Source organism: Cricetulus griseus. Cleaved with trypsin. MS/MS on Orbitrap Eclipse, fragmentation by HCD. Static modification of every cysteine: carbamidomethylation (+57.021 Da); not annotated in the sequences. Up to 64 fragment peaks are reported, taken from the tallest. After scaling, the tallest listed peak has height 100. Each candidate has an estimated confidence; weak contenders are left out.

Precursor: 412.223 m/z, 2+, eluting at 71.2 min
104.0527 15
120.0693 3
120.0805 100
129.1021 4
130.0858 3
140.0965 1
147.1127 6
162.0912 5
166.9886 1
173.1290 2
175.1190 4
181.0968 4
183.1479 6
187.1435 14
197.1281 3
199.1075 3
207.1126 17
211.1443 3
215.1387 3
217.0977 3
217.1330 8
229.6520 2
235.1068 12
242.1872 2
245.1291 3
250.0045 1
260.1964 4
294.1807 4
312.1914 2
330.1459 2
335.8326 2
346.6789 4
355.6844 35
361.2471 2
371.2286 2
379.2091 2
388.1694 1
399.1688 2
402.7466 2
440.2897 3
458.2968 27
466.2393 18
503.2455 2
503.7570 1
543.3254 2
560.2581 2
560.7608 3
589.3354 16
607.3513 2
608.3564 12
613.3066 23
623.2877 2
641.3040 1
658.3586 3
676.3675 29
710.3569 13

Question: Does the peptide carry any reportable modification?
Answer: No, nothing to report.

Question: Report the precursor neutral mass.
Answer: 822.431 Da, from (m/z − 1.00728) × 2.

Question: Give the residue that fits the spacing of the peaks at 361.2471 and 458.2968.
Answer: The residue mass of proline (P) is 97.0528, which matches the gap of 97.0497.

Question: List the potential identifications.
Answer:
1. FSMPTLK (99%)

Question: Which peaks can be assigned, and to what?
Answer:
ion	m/z
y1 +K	147.1127
y2 +L	260.1964
y3 +T	361.2471
y4 +P	458.2968
y4++	229.6520
y5 +M	589.3354
y6 +S	676.3675
b2 +FS	235.1068
y1-H2O	129.1021
y1-NH3	130.0858
y2-H2O	242.1872
y4-H2O	440.2897
y6-H2O	658.3586
b2-H2O	217.0977
a2	207.1126
internal-PT-H2O	181.0968
internal-TL-CO	187.1435
internal-TL-H2O	197.1281
internal-PT	199.1075
internal-TL	215.1387
internal-PTL-H2O	294.1807
internal-PTL	312.1914
internal-MPT	330.1459
Imm-M	104.0527
Imm-F	120.0805
Apparently also in the isolation window: LPFSGFR (2+, m/z 412.23): y1 175.1190, b2 211.1443, y3 379.2091, y4 466.2393, y5 613.3066, y6 710.3569